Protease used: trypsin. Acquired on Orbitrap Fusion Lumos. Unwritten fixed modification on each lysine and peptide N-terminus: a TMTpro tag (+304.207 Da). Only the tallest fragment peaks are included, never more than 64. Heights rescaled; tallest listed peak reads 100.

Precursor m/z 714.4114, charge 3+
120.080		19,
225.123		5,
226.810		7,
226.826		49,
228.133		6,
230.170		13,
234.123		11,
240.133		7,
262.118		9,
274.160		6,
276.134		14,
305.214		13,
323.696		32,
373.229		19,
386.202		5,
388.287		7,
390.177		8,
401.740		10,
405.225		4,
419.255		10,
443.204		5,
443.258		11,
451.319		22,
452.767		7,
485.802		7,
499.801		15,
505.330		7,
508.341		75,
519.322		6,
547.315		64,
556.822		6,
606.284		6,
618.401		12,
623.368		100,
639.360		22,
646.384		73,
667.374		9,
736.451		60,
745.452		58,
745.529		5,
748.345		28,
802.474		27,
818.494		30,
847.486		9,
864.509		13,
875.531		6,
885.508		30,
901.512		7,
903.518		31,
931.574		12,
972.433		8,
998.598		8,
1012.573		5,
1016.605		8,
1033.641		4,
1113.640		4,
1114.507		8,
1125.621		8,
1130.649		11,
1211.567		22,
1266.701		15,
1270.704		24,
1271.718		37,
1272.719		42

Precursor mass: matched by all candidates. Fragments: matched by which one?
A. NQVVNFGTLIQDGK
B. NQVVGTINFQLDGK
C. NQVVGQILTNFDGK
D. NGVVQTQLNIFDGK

B, which is NQVVGTINFQLDGK. Matched b and y ion counts: 8 for A, 14 for B, 8 for C and 6 for D.

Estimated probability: 99%
Interpreted peaks:
- y1, 451.319
- y2, 508.341
- y3, 623.368
- y4, 736.451
- y5, 864.509
- y7, 1125.621
- b1, 419.255
- b2, 547.315
- b3, 646.384
- b4, 745.452
- b5, 802.474
- b6, 903.518
- b7, 1016.605
- b8, 1130.649
- y5-NH3, 847.486
- b6-H2O, 885.508
- b7-H2O, 998.598
- a2, 519.322
- a6, 875.531
- QV internal, 228.133
- NF-CO internal, 234.123
- NF internal, 262.118
- FQ internal, 276.134
- GTIN internal, 386.202
- NFQ internal, 390.177
- F immonium, 120.080
- intact tag, 305.214
Apparently also in the isolation window: TVLEALPAASHPMDVMR/3 at m/z 714.72, with y3 405.225, b2 505.330, y6 748.345, b5 818.494, b6 931.574, y8 972.433, y10 1114.507, y11 1211.567